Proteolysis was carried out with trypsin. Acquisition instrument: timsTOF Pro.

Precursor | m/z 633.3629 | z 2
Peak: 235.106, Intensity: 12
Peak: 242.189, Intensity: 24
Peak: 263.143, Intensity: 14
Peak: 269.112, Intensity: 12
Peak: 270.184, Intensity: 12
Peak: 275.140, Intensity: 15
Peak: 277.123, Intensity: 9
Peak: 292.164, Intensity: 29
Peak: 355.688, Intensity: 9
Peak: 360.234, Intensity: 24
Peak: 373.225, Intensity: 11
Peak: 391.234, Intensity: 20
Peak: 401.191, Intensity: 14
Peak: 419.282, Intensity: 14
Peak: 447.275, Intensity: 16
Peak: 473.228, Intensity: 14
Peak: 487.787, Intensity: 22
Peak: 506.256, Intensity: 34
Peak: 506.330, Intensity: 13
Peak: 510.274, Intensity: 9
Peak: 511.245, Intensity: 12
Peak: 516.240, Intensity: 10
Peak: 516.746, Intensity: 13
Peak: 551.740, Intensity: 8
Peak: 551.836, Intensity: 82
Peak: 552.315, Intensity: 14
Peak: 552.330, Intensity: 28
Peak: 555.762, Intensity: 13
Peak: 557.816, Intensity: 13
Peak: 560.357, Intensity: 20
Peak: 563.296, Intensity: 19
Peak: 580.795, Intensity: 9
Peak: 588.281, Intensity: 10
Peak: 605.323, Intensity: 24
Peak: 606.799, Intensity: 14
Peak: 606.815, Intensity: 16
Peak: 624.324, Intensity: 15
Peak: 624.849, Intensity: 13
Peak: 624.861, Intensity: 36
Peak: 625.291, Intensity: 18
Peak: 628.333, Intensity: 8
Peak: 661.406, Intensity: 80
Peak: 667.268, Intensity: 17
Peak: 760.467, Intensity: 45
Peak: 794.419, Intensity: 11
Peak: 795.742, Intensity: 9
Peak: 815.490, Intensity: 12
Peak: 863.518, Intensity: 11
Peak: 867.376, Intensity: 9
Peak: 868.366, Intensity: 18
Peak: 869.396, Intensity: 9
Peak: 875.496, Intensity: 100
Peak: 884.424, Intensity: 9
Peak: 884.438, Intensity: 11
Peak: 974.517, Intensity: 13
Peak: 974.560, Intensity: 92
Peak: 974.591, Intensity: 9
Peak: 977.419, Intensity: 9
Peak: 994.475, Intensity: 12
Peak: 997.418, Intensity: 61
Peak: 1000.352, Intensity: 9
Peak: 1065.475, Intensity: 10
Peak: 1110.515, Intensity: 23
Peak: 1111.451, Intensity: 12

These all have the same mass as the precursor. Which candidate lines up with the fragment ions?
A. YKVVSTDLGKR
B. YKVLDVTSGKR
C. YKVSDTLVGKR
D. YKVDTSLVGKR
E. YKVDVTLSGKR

(E)

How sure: firm
Assignments:
b2-NH3: 275.140
b2: 292.164
y3: 360.234
b3-H2O: 373.225
b3: 391.234
y4: 447.275
y9 2+: 487.787
b4: 506.256
y10 2+: 551.836
y5: 560.357
b5: 605.323
parent-NH3 2+: 624.849
y6: 661.406
y7: 760.467
y8: 875.496
y9: 974.560